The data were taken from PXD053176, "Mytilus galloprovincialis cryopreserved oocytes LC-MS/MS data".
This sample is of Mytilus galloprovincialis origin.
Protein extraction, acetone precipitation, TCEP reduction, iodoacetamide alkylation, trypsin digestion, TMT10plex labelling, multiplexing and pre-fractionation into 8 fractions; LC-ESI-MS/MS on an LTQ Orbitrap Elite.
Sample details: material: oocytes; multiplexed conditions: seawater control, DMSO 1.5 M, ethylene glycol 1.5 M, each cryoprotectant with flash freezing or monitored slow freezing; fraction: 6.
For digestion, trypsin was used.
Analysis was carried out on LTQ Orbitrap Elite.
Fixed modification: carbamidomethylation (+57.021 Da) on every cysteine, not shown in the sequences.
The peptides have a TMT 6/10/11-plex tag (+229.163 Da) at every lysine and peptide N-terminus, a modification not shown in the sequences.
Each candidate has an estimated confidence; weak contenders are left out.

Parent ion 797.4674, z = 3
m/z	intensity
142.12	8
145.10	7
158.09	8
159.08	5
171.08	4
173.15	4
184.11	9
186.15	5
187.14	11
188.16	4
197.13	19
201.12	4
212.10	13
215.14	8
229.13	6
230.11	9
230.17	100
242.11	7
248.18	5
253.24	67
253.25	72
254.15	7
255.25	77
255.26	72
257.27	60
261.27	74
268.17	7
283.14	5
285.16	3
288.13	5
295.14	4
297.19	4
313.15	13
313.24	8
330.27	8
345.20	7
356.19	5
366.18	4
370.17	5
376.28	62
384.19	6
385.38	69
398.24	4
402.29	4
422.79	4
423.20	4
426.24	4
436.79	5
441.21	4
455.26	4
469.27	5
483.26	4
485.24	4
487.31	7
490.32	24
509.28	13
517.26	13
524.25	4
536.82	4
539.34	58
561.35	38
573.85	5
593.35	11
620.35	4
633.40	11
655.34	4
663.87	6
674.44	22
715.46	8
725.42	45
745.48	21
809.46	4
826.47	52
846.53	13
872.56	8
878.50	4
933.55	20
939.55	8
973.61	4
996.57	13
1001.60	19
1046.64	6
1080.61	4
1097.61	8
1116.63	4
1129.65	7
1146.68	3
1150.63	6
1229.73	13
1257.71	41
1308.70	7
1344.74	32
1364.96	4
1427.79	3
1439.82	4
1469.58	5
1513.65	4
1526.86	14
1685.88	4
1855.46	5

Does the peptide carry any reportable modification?
Nope.

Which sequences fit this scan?
DKGLEAGQSLSTALANK
Confidence in the match: secure, 99%

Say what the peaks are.
230.17: cleaved tag
345.20: b1
376.28: y1
436.79: b4++
490.32: y2
536.82: b6++
561.35: y3
620.35: b8-H2O++
663.87: b9-H2O++
674.44: y4
745.48: y5
846.53: y6
872.56: b4
933.55: y7
973.61: a5
1001.60: b5
1046.64: y8
1116.63: y9-NH3
1129.65: b7
1229.73: a8
1257.71: b8
1344.74: b9
1439.82: b10-H2O
1526.86: b11-H2O

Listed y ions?
y1, y2, y3, y4, y5, y6, y7 and y8.